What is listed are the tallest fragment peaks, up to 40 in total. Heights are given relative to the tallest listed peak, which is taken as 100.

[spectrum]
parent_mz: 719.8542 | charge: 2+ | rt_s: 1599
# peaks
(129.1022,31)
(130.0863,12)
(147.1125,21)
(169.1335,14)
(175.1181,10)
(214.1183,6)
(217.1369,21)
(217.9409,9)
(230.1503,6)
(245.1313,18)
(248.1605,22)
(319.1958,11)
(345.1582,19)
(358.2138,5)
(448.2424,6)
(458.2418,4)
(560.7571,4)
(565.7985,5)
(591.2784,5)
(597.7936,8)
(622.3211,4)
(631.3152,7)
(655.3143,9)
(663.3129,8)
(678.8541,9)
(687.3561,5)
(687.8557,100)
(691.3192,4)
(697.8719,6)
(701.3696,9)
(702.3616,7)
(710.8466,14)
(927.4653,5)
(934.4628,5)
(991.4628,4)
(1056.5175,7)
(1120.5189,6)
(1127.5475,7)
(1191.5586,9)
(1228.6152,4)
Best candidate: LMLM(+15.99)SRNEEATK
Certainty: 99%
Lower-ranked matches: -
Modifications: oxidation on M4
Formula: C58H103N17O21S2
Matched intensity: 73%
Bonds covered: 9 of 11
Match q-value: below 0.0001
Organism: Mus musculus
Measured neutral mass: 1437.694 Da
Residues whose order the peaks leave open: S5-R6, N7-E8
Annotated peaks: 129.10 = y1-H2O+, 130.09 = y1-NH3+, 147.11 = y1+, 217.14 = a2+, 230.15 = y2-H2O+, 245.13 = b2+, 248.16 = y2+, 319.20 = y3+, 358.21 = b3+, 448.24 = y4+, 560.76 = b9++, 597.79 = y10++, 631.32 = y11-CH4SO++, 663.31 = y11++, 687.86 = precursor-CH4SO++, 691.32 = y6+, 710.85 = precursor-H2O++, 927.47 = b8-CH4SO+, 934.46 = y8+, 991.46 = b8+, 1056.52 = b9-CH4SO+, 1120.52 = b9+, 1127.55 = b10-CH4SO+, 1191.56 = b10+

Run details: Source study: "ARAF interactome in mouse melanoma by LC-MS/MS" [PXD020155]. Origin (species): Mus musculus. The sample: strain: NRAS-mutated mouse melanoma cells; material: cultured melanoma cells; medium: HAM F-12 with 10% fetal bovine serum; extract: anti-ARAF immunoprecipitation, on-bead tryptic digest. Digestion of the proteins employed trypsin. Setup: Q Exactive HF-X, HCD.